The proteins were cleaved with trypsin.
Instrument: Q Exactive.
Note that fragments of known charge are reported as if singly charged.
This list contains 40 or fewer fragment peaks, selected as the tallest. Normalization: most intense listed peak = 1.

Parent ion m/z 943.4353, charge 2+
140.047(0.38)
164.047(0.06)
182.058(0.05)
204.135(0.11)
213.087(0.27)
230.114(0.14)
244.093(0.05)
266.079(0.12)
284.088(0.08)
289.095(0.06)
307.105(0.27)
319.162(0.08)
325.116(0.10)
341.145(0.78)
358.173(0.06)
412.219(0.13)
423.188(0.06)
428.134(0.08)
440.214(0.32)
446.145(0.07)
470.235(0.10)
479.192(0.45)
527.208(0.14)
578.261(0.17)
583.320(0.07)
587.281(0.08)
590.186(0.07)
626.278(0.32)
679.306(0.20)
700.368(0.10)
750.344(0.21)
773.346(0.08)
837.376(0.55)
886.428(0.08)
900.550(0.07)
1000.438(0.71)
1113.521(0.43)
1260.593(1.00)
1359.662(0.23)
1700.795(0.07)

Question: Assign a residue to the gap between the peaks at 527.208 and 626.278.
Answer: The spacing comes out at 99.070. That corresponds to valine (V), residue mass 99.068.

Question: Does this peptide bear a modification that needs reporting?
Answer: Yes, specifically carbamidomethylation on C14.

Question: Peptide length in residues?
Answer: 17 residues in total.

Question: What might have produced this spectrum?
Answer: ADPDQVFLYSATVC[+57.0215]DGK
Probability: 0.99

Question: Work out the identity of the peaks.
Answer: 1260.593: y11, 341.145: internal PDQ, 1000.438: y9, 837.376: y8, 479.192: y4, 1113.521: y10, 440.214: internal PDQV, 626.278: b6, 213.087: internal DP, 1359.662: y12, 750.344: y7, 679.306: y6, 578.261: y5, 527.208: b5, 204.135: y2, 700.368: internal PDQVFL, 319.162: y3, 886.428: b8, 773.346: b7, 587.281: internal PDQVF, 423.188: internal YSAT, 244.093: internal DQ

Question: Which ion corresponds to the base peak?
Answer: m/z 1260.593, ion y11, the last 11 residues (FLYSATVCDGK), charge 1+.